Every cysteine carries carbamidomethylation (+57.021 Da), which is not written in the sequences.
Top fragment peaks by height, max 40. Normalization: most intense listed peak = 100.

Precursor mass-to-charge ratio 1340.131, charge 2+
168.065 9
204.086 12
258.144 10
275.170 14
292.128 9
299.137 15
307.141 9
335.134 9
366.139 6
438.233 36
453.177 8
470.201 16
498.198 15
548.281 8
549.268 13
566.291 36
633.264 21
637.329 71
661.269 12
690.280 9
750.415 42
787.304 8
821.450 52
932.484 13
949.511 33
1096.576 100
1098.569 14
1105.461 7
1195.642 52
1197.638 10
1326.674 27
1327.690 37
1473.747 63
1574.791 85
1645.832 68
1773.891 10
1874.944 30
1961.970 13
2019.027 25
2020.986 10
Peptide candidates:
1) YYGGGYGSTQATFMVFQALAQYQK | 99%
Chemical formula: C124H175N29O36S | Calculated mass: 2678.2475 Da | Matched intensity: 83% | Precursor neutral mass: 2678.247 Da
What each peak is:
168.065 9 ?
204.086 12 ?
258.144 10 y2-NH3
275.170 14 y2
292.128 9 QY internal
299.137 15 a2
307.141 9 ?
335.134 9 YGGG internal
366.139 6 b3-H2O
438.233 36 y3
453.177 8 ?
470.201 16 a5
498.198 15 b5
548.281 8 y4-H2O
549.268 13 y4-NH3
566.291 36 y4
633.264 21 ?
637.329 71 y5
661.269 12 ?
690.280 9 ?
750.415 42 y6
787.304 8 b8-H2O
821.450 52 y7
932.484 13 y8-NH3
949.511 33 y8
1096.576 100 y9
1098.569 14 ?
1105.461 7 b11
1195.642 52 y10
1197.638 10 ?
1326.674 27 y11
1327.690 37 ?
1473.747 63 y12
1574.791 85 y13
1645.832 68 y14
1773.891 10 y15
1874.944 30 y16
1961.970 13 y17
2019.027 25 ?
2020.986 10 ?

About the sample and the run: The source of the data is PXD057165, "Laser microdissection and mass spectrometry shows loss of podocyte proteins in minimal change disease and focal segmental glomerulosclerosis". Species of origin: Homo sapiens. Observational proteomic study comparing podocyte proteins in laser-microdissected glomeruli from kidney biopsies of adults with minimal change disease and primary focal segmental glomerulosclerosis against membranous nephropathy (proteinuric control) and time-zero kidney transplant biopsies (nonproteinuric control). Each case was processed and analysed separately by label-free LC-MS/MS. Recorded for this sample: material: kidney glomeruli (laser-microdissected, FFPE biopsy); clinical group: membranous nephropathy. Enzyme used for proteolysis: trypsin. Measured on Q Exactive.